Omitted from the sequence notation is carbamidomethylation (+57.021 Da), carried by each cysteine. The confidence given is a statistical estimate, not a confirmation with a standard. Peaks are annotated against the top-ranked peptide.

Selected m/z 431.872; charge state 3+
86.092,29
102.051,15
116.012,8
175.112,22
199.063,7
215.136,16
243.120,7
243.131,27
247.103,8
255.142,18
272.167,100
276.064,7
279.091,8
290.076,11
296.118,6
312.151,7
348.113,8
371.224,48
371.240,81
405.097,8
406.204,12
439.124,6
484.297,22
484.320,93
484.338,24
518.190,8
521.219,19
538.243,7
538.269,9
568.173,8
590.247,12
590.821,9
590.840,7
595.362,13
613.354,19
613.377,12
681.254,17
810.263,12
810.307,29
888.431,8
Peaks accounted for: y2 +PR 272.167 | y3 +V 371.240 | y4 +L 484.320 | y5 +E 613.377 | y7 +DC 888.431 | b2 +IE 243.131 | b3 +Y 406.204 | b4 +D 521.219 | b5 +C 681.254 | b6 +E 810.307 | y2-NH3 255.142 | y5-H2O 595.362 | a2 215.136 | int(DC) 276.064 | int(DCEL) 518.190 | int(EYDC) 568.173
Peptide call: IEYDCELVPR
P(correct): 0.99
Other candidates: n/a
Monoisotopic mass: 1292.6071 Da
Explained intensity: 59%
Bond coverage: 7 of 9
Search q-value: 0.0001
Precursor neutral mass: 1292.594 Da
Residues the ladder does not order: I1-E2, P9-R10

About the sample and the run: The specimen is from Homo sapiens. Sample conditions: strain: induced pluripotent stem cell line 606A1, passage 46; material: cell lysate. Proteolysis: trypsin. Instrument = TripleTOF 5600.